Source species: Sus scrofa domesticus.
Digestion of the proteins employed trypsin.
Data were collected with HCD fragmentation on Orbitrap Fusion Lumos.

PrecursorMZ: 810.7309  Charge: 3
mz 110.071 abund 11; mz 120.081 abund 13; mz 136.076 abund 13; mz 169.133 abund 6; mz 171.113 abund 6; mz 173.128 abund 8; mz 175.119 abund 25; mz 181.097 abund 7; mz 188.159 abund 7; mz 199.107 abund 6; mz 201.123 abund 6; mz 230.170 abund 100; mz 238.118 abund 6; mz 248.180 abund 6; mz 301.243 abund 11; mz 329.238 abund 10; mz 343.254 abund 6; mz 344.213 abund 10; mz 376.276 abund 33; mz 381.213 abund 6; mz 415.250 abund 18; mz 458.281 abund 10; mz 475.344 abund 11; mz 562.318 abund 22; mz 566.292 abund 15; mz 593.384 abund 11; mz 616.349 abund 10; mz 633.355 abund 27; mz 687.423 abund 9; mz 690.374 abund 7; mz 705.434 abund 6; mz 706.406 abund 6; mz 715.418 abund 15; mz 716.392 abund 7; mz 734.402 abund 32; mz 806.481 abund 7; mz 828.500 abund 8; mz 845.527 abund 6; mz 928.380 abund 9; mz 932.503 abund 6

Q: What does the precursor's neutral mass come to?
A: Subtract 1.00728 from the m/z and multiply the result by 3: 2429.171 Da.

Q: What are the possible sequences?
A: [TMT6plex]-NAFATPTISLQESC[Carbamidomethyl]DYLDR
Est. probability: 0.99
Alternative assignments: n/a

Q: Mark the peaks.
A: whole tag at 230.170 | b5 at 734.402 | b4 at 633.355 | y1 at 175.119 | b3 at 562.318 | b2 at 415.250 | y4 at 566.292 | immonium F at 120.081 | immonium Y at 136.076 | b1 at 344.213 | y7 at 928.380 | b5-H2O at 716.392 | a5 at 706.406 | b7 at 932.503